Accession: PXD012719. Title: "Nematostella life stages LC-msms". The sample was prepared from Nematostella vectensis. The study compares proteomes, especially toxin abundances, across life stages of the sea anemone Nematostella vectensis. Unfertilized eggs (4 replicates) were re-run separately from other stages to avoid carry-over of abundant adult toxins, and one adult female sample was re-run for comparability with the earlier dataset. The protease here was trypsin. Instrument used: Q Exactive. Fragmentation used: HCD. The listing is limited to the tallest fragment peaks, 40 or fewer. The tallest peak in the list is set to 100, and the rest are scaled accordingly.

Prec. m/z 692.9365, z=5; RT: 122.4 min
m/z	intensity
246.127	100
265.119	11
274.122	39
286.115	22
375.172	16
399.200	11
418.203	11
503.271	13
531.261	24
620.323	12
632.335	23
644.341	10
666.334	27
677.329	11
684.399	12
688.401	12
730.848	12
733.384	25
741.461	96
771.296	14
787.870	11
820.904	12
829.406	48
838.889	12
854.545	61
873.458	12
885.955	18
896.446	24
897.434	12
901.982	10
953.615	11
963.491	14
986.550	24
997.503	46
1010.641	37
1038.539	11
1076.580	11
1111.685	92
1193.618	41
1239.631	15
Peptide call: TKH(cam)ENSVFTVMENTLVGYC(cam)PVTYTTLNER
Reliability: 15%
Other contenders: TK(cam)HENSVFTVMENTLVGYC(cam)PVTYTTLNER - 10%; (cam)-TKHENSVFTVMENTLVGYC(cam)PVTYTTLNER - 10%
Precursor neutral mass: 3459.646 Da
Ion assignments, assuming the first:
418.203 → y3+
632.335 → y5+
733.384 → y6+
896.446 → y7+
997.503 → y8+
1193.618 → y10+
677.329 → y11++
666.334 → b11++
730.848 → b12++
787.870 → b13++